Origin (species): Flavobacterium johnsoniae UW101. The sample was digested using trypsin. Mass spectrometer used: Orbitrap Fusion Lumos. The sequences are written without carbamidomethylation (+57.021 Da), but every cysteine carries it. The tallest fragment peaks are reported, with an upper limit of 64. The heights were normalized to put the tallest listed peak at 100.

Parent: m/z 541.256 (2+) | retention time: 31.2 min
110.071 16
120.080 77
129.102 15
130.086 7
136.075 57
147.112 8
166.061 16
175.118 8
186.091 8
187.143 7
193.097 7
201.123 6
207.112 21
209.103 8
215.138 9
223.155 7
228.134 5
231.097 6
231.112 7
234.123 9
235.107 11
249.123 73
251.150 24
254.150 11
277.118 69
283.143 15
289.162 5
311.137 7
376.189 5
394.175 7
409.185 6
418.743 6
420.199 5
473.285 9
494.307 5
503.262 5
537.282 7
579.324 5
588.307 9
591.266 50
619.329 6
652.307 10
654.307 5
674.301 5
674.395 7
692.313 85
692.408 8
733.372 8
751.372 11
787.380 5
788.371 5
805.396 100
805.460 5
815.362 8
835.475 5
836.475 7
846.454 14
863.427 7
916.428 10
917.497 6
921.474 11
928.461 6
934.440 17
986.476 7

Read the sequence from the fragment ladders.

Precursor: m/z 541.256; charge: 2+; neutral mass: 1080.497 Da.

y series, reading in from the C-terminus, initial value water plus a proton (19.018):
y1 175.118: +156.100 = R
y2 289.162: +114.044 = N
y3 420.199: +131.037 = M
y5 591.266: +171.067 = tentatively G + N, order unknown
y6 692.313: +101.047 = T
y7 805.396: +113.083 = L/I
y8 934.440: +129.044 = E
From the final y ion to the full peptide (MH+): 147.06 = F

What the steps support is FELT[171.067]MNR; they leave the rest open. Read L as L or I.

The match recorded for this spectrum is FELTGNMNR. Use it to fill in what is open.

171.067 = GN (calculated 171.064)
Total: 1080.502 Da calculated, 1080.497 Da from the precursor.

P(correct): 99%
Assigned peaks:
y7 805.396
y6 692.313
Imm-F 120.080
a2 249.123
b2 277.118
y5 591.266
y8 934.440
y8-H2O 916.428
int. LT 215.138
y1 175.118
int. LT-CO 187.143
y6-H2O 674.301
y2 289.162
y7-H2O 787.380
y3 420.199
y7-NH3 788.371
Likely also present: YALNIETEK, charge 2, m/z 540.78; its peaks: y1 147.112, b2 235.107, y5 619.329, y6 733.372, y7 846.454, y8 917.497